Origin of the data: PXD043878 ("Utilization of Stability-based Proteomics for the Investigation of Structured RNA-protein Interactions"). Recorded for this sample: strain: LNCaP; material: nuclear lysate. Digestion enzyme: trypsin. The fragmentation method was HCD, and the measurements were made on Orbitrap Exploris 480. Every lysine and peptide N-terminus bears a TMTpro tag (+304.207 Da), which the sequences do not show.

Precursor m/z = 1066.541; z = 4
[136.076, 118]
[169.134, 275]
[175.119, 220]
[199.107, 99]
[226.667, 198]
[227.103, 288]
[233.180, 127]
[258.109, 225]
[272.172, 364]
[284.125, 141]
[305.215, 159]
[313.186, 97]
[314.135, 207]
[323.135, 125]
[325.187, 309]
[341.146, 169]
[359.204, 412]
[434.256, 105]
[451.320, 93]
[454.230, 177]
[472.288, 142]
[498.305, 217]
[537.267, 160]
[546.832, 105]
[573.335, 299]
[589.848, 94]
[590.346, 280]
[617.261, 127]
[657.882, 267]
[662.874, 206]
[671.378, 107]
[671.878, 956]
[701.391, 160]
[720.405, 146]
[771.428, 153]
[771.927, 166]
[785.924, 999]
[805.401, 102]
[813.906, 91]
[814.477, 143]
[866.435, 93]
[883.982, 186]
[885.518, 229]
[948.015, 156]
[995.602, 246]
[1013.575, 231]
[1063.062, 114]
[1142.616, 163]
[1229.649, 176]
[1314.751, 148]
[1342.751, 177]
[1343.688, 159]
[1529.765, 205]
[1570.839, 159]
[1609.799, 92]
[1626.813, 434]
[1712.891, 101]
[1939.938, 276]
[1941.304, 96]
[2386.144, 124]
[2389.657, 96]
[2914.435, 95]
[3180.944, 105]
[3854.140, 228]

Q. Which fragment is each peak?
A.
  136.076 Imm-Y
  175.119 y1
  199.107 int. EP-CO
  227.103 int. EP
  258.109 int. QE
  272.172 y2
  284.125 int. PGE
  305.215 cleaved tag
  313.186 int. QAL
  314.135 int. EPS
  325.187 int. PVQ
  359.204 y3
  434.256 b1
  454.230 int. PVQE
  472.288 y4
  498.305 b3++
  546.832 b4++
  573.335 y5
  590.346 b5++
  662.874 b6-H2O++
  671.878 b6++
  701.391 y6
  720.405 b7++
  785.924 b8++
  805.401 y15-NH3++
  813.906 y15++
  814.477 y7
  883.982 b10++
  885.518 y8
  948.015 b11++
  995.602 b3
  1013.575 y9
  1063.062 b13++
  1142.616 y10
  1229.649 y11
  1314.751 a6
  1342.751 b6
  1343.688 y12
  1529.765 y14
  1570.839 b8
  1626.813 y15
  1939.938 y18

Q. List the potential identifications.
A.
  EKEPSYPMPVQETQAPESPGENSEQALQTLSPR, 99%

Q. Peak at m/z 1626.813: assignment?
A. The signal at m/z 1626.813 is annotated y15: the last 15 residues (PGENSEQALQTLSPR), charge 1+.